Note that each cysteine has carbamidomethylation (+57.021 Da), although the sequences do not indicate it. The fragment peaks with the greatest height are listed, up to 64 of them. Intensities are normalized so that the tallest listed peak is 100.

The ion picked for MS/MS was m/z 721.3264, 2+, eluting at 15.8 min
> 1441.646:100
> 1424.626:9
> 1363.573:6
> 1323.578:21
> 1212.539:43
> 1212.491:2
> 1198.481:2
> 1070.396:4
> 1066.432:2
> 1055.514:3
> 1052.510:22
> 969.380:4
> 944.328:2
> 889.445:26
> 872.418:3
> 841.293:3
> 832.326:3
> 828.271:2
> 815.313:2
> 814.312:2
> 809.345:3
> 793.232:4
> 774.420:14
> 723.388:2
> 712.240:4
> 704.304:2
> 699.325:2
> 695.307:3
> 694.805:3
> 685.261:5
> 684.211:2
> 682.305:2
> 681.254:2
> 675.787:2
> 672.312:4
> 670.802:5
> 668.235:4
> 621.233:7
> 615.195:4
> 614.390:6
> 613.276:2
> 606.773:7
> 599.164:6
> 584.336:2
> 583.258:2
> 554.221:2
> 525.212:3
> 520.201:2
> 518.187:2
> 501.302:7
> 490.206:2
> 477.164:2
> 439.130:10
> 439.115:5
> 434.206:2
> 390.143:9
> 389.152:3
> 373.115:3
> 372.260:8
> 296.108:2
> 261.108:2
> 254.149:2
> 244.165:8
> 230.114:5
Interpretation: TQCYDCIEKPK [firm, 99%]
Modified residues: only the fixed ones | Theoretical neutral mass: 1440.6377 Da | Share of listed intensity explained: 72% | Backbone bonds with an ion: 9 of 10 | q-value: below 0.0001
Ion assignments: 244.165 is y2, 372.260 is y3, 501.302 is y4, 614.390 is y5, 774.420 is y6, 889.445 is y7, 1052.510 is y8, 1212.539 is y9, 606.773 is y9^2, 670.802 is y10^2, 230.114 is b2, 390.143 is b3, 668.235 is b5, 828.271 is b6, 1070.396 is b8, 1198.481 is b9, 872.418 is y7-NH3, 1323.578 is y10-NH3, 373.115 is b3-NH3, 1441.646 is parent, 389.152 is int(DCI), 439.130 is int(CYD)

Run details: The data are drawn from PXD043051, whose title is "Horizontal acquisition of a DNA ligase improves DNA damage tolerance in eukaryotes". Origin (species): Adineta vaga. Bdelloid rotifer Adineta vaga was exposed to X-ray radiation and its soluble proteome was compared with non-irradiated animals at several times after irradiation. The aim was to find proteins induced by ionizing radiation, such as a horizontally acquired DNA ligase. Experimental condition: material: whole animal soluble protein extract. Proteins were subjected to digestion with trypsin. MS/MS acquired on timsTOF Pro.